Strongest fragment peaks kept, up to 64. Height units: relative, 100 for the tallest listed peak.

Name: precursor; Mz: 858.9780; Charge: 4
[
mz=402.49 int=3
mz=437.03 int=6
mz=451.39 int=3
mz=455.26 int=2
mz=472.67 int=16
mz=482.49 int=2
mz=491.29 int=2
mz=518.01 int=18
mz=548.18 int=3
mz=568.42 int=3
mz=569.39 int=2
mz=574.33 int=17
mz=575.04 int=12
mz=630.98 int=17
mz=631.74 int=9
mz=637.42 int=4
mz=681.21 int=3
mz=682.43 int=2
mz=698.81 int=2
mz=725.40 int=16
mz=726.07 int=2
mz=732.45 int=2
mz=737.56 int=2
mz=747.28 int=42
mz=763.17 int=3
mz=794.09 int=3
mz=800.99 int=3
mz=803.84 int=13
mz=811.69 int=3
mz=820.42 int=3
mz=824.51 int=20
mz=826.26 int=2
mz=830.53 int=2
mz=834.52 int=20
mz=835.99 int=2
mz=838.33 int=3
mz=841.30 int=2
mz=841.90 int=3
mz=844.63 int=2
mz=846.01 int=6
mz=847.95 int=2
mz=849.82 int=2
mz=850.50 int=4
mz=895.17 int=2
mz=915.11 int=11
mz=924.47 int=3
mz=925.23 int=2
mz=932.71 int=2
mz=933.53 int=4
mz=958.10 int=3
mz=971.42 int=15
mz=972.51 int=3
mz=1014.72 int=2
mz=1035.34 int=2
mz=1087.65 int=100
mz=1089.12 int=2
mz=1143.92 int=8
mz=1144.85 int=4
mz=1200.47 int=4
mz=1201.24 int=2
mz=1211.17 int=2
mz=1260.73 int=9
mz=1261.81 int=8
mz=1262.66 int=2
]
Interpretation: [+304.2071]-SVIQAC[+57.0215]ALLPDLEILPSGDRTEIGEK[+304.2071]
Match confidence: firm, 99%
Calculated mass: 3431.8831 Da | Matched intensity: 38% | Cleavages seen: 9 of 25 | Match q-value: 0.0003 | Protein: Multidrug resistance-associated protein 1 (ABCC1, P33527) | Species: Homo sapiens | Neutral mass: 3431.883 Da | Residues whose order the peaks leave open: S1-V2, I3-C6, P10-L12, E13-L15, P16-I23, G24-E25
Ions assigned: y1 = 451.39 | b2 = 491.29 | b7++ = 518.01 | b9++ = 630.98 | y3 = 637.42 | y17+++ = 725.40 | y11++ = 747.28 | y12++ or b5 = 803.84 | y20+++ = 824.51 | y14++ = 924.47 | b15++ = 971.42 | y18++ = 1143.92 | y19++ = 1200.47 | b9 = 1260.73 | b9 M+1 = 1261.81

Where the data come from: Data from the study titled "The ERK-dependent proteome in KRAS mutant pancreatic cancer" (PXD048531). The sample material stems from Homo sapiens. The study maps ERK-dependent protein and phosphosite changes in KRAS mutant pancreatic cancer cell lines treated with the selective ERK1/2 inhibitor SCH772984 or DMSO for 1 and 24 h. Each cell line forms one TMTpro 16-plex set (quadruplicates per condition and time), fractionated by high-pH reversed phase and analysed for global proteome and Fe-NTA/TiO2-enriched phosphoproteome. Recorded for this sample: material: cultured cells; health: pancreatic ductal adenocarcinoma (KRAS mutant); extract: total peptides (global proteome); multiplexed conditions: SCH772984 1 uM vs vehicle (DMSO), 1 h and 24 h; fraction: 8. The protease here was trypsin. The spectra come from Orbitrap Fusion Lumos, and fragmentation was by CID. MS2 resolution: low (0.5 m/z tolerance).